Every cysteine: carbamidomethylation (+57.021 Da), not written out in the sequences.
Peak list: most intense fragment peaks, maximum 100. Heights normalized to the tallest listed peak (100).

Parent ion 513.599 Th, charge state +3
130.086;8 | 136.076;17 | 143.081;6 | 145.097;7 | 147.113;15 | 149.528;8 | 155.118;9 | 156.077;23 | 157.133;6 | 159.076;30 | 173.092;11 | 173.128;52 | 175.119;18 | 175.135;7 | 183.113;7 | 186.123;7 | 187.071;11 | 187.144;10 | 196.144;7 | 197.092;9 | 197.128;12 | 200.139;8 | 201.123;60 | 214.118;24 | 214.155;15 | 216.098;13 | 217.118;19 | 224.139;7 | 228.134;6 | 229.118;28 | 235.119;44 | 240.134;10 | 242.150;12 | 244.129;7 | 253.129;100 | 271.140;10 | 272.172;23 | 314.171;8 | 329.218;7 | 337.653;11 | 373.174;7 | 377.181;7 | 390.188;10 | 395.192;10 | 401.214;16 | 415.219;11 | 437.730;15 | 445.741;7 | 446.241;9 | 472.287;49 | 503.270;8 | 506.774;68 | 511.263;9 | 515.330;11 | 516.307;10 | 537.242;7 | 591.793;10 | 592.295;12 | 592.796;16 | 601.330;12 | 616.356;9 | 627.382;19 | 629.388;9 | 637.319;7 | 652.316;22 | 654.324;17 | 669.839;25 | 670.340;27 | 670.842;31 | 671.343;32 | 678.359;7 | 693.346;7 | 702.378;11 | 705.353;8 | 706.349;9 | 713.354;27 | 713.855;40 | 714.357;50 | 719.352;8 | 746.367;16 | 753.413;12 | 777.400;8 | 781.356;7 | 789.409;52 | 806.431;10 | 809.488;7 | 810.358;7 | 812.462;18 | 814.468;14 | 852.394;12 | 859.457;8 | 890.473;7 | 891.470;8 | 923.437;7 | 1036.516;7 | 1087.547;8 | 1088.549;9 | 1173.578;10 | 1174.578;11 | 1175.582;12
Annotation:
  156.077 y1
  253.129 y2
  390.188 y3
  503.270 y4
  616.356 y5
  753.413 y6
  890.473 y7
  445.741 y7 2+
  591.793 y9 2+
  669.839 y11 2+
  713.354 y12 2+
  201.123 b2
  923.437 b8
  1036.516 b9
  235.119 y2-H2O
  183.113 b2-H2O
  240.134 b3-H2O
  173.128 a2
  244.129 int SGV
  136.076 imm Y
  592.295 y9 2+ 13C
  592.796 y9 2+ 13C2
  670.340 y11 2+ 13C
  670.842 y11 2+ 13C2
  671.343 y11 2+ 13C3
  713.855 y12 2+ 13C
  714.357 y12 2+ 13C2
  891.470 y7 13C
Interpretation: LSGVYEHHILHPH (almost certain)
Share of listed intensity explained: 41%; Bonds covered: 10 of 12; Protein match: Homoserine O-succinyltransferase (metAS, Q8X610); Location: 164-176; Specificity: one end was not made by the enzyme; Residues whose order the peaks leave open: G3-V4, Y5-E6

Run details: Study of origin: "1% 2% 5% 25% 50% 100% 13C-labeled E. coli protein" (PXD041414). Organism of origin: Escherichia coli. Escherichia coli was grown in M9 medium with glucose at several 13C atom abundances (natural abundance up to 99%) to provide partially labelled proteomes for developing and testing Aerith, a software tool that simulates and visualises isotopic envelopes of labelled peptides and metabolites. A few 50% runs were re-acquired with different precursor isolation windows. Sample details: material: cells; medium: M9 minimal medium with glucose; extract: TCA-acetone protein extract, FASP tryptic digest; treatment: 13C-glucose labelling; dose: 5% 13C atom abundance. Digestion of the proteins employed trypsin. Fragment spectra were generated by HCD and measured on Orbitrap Fusion.